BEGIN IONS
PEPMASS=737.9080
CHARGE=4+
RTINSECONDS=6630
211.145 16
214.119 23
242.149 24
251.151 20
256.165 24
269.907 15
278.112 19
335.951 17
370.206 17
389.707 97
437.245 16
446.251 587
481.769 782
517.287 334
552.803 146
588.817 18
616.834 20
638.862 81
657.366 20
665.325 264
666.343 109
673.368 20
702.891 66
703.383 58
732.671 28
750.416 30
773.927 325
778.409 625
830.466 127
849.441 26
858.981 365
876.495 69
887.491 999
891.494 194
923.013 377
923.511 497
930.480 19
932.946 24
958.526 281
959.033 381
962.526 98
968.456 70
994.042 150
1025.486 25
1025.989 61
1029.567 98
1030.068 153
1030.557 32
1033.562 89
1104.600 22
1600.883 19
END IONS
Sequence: HLDLDAIIAAAAGGIAAQPFRPLPPPAER [99%]
Explained intensity: 93%; From protein: Hydrogenobyrinate a,c-diamide synthase (cobB, A1B534); Measured neutral mass: 2947.603 Da; Residues the ladder does not order: H1-L2, D3-A6, P19-R21, P22-R29
Fragment annotation: internal-PL 211.15 | internal-AAA 214.12 | internal-GIA 242.15 | b2 251.15 | internal-IAA 256.17 | b7++ 389.71 | b8-H2O++ 437.25 | b8++ 446.25 | b9++ 481.77 | b10++ 517.29 | b11++ 552.80 | b13++ 616.83 | y11++ 638.86 | b6 665.33 | y12++ 702.89 | a7 750.42 | y14++ 773.93 | b7 778.41 | y15++ 830.47 | y16++ 858.98 | y8 876.50 | y17++ 887.49 | b8 891.49 | y18++ 923.01 | y18++ isotope 923.51 | y19++ 958.53 | y19++ isotope 959.03 | b9 962.53 | y20++ 994.04 | y21++ 1029.57 | y21++ isotope 1030.07 | b10 1033.56 | b11 1104.60

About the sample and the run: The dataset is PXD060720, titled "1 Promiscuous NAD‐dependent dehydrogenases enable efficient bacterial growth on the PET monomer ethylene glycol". The sample under study is from Paracoccus denitrificans SD1. Sample conditions: material: cells. Peptides were produced with trypsin as the protease. Fragmentation was carried out by HCD, with Orbitrap Exploris 480 as the instrument.